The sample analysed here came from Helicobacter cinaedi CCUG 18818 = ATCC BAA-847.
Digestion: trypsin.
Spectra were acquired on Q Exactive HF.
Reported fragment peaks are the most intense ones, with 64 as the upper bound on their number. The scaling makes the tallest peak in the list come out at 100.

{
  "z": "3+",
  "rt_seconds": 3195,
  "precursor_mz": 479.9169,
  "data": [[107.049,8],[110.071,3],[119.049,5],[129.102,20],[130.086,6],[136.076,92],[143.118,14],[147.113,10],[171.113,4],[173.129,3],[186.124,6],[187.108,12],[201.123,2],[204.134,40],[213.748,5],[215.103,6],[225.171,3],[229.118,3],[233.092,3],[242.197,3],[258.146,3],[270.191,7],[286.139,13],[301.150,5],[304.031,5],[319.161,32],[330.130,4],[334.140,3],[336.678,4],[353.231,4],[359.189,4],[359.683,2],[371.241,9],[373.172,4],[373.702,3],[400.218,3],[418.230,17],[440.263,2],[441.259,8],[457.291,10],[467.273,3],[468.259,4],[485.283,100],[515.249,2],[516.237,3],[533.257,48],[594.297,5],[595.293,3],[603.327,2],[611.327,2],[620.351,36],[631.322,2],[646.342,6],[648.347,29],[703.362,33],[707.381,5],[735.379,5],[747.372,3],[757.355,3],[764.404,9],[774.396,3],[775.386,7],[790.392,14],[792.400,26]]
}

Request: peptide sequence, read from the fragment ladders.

With a charge of 3+, the precursor at m/z 479.9169 amounts to 1436.729 Da as a neutral molecule.

We read the y series from the C-terminus, starting from water plus a proton (19.018):
y1 147.113: +128.095 = K
y2 204.134: +57.021 = G
y3 319.161: +115.027 = D
y4 418.230: +99.069 = V
y5 533.257: +115.027 = D
y6 646.342: +113.085 = L/I
y7 703.362: +57.020 = G
y8 790.392: +87.030 = S
From the final y ion to the whole peptide (MH+): 647.34 = a gap of unknown composition

b fragments, read from the N-terminus, starting with one proton (1.007):
b2 270.191: +269.184 = a gap, perhaps L/I + R
b3 371.241: +101.050 = T
b4 485.283: +114.042 = N
b5 648.347: +163.064 = Y
b6 735.379: +87.032 = S
b7 792.400: +57.021 = G

From these steps alone: [269.184]TNYSGLDVDGK. Any L could be I.

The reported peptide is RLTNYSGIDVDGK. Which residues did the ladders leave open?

Gap 269.184 -> RL (269.185)
Its calculated mass is 1436.726 Da, and the precursor gives 1436.729.

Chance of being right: 0.99
Peak annotations:
b(4): 485.283
immonium Y: 136.076
y(5): 533.257
y(2): 204.134
a(5): 620.351
y(7): 703.362
y(3): 319.161
b(5): 648.347
b(7): 792.400
y(1)-H2O: 129.102
y(4): 418.230
y(8): 790.392
internal-GI-CO: 143.118
internal-GID: 286.139
y(2)-NH3: 187.108
a(4): 457.291
y(1): 147.113
b(3): 371.241
a(7): 764.404
b(2): 270.191
y(6): 646.342
b(3) 2+: 186.124
y(1)-NH3: 130.086
internal-DV: 215.103
y(3)-H2O: 301.150
b(6): 735.379
a(6): 707.381
internal-DVD: 330.130
b(6)-H2O 2+: 359.189
b(3)-H2O: 353.231
internal-GI: 171.113
internal-SGID: 373.172
b(4)-NH3: 468.259
internal-SGI: 258.146
y(4)-H2O: 400.218
b(4)-H2O: 467.273
a(2): 242.197
internal-ID: 229.118
b(7)-H2O: 774.396
y(5)-H2O: 515.249
b(6)-NH3 2+: 359.683
b(5)-NH3: 631.322
internal-ID-CO: 201.123